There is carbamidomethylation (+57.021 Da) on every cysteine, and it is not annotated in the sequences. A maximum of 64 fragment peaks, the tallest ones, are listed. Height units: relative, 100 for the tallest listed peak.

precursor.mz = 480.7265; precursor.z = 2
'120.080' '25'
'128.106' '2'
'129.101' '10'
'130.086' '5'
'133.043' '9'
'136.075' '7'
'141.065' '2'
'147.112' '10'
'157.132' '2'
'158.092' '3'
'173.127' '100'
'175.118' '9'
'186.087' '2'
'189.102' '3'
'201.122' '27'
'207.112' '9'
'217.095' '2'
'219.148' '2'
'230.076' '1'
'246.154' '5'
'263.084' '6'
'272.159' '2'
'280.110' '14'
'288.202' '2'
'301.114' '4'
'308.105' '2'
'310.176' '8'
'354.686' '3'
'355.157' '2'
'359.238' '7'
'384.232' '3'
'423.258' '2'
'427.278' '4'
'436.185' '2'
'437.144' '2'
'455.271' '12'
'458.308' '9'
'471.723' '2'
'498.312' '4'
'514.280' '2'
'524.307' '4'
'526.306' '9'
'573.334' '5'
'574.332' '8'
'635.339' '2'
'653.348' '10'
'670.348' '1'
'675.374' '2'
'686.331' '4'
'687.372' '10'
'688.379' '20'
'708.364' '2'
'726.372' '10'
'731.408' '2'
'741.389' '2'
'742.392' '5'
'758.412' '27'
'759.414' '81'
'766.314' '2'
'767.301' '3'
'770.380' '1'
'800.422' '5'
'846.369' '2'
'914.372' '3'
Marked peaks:
mz,ion
147.112,y1 +K
310.176,y2 +Y
423.258,y3 +L
524.307,y4 +T
653.348,y5 +E
800.422,y6 +F
308.105,b2 +CF
437.144,b3 +E
129.101,y1-H2O
130.086,y1-NH3
635.339,y5-H2O
133.043,a1
280.110,a2
471.723,prec-H2O 2+
120.080,Imm-F
136.075,Imm-Y
Rank 1: CFETLYK 0.99
Mods: only the fixed ones; Theoretical neutral mass: 959.4423 Da; Precursor error: -4.0 ppm; Matched intensity: 22%; Cleavages seen: 6 of 6; Protein: Tubulin-specific chaperone D (tbcd-1, Q19493); Protein positions: 841-847; Protein's organism: Caenorhabditis elegans; Stretches of unproven order: none

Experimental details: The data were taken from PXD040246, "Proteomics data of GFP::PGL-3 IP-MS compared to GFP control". This sample is of Caenorhabditis elegans origin. Sample conditions: material: embryos; treatment: heat stress (26 °C); extract: GFP-Trap immunoprecipitation. Protease used: trypsin. Fragmentation by HCD; spectra measured on Orbitrap Exploris 480.